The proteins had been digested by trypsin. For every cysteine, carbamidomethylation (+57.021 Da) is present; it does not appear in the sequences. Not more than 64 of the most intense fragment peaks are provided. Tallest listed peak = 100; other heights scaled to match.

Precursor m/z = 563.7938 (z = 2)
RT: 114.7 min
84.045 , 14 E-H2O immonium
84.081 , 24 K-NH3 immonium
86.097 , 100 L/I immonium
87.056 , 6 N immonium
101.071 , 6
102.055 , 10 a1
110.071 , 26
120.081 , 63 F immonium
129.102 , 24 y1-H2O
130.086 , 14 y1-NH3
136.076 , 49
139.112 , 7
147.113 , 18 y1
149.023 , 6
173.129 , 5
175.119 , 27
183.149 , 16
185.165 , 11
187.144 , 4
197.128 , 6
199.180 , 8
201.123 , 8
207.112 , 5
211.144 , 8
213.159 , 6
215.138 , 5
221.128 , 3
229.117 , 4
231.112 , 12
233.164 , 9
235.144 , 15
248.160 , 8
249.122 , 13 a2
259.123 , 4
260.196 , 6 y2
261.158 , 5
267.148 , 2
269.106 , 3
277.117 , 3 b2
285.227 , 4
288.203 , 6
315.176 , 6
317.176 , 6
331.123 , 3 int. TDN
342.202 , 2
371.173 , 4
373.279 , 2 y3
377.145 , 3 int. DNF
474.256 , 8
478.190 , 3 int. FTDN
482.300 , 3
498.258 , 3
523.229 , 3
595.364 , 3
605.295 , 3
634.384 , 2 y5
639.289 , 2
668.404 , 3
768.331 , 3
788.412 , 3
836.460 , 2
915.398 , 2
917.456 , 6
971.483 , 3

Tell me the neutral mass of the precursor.
1125.573 Da, where the mass equals 2 times (m/z − 1.00728).

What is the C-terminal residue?
Residue: lysine (K).

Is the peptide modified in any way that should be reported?
No.

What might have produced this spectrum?
1. EFTDNFLLK (prob. 98%)

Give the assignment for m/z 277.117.
Peak m/z 277.117 -> b2: the first 2 residues (EF), charge 1+.